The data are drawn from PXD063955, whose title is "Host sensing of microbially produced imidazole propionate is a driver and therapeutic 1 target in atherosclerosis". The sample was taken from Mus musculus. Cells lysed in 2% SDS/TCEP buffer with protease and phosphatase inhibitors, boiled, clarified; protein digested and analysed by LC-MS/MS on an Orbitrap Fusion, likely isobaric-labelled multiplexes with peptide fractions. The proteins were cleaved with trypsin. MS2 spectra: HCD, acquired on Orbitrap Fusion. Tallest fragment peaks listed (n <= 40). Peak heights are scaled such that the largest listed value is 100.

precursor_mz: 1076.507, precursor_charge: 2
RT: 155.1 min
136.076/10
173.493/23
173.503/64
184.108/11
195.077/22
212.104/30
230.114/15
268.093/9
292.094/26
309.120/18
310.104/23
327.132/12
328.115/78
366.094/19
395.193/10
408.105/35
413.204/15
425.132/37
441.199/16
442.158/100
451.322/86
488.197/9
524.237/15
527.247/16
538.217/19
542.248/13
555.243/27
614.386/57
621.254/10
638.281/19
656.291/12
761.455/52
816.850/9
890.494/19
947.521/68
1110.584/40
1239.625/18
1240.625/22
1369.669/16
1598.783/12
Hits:
  NPDDITQEEYGEFYK(+304.21) - confident
Elemental formula: C90[13C]7H139N19[15N]2O34
Monoisotopic mass: 2150.9969 Da
Intensity explained: 76%
Bonds covered: 12 of 14
Source protein: Heat shock protein HSP 90-beta (Hsp90ab1, P11499)
Residues: 292-306
Protein's organism: Mus musculus
Residues whose order the peaks leave open: N1-P2, Q7-E8
Assigned peaks: y1+ 451.32, y2+ 614.39, y3+ 761.46, y4+ 890.49, y5+ 947.52, y6+ 1110.58, y7+ 1239.63, b2+ 212.10, b3+ 327.13, b4+ 442.16, b5+ 555.24, b6+ 656.29, b2-NH3+ 195.08, b3-H2O+ 309.12, b3-NH3+ 310.10, b4-NH3+ 425.13, b5-NH3+ 538.22, b6-H2O+ 638.28, a2+ 184.11, a5+ 527.25, internal-TQ 230.11, internal-PDD 328.12, internal-PDDI 441.20, internal-PDDIT 542.25, imm Y 136.08, y7+ isotope 1240.63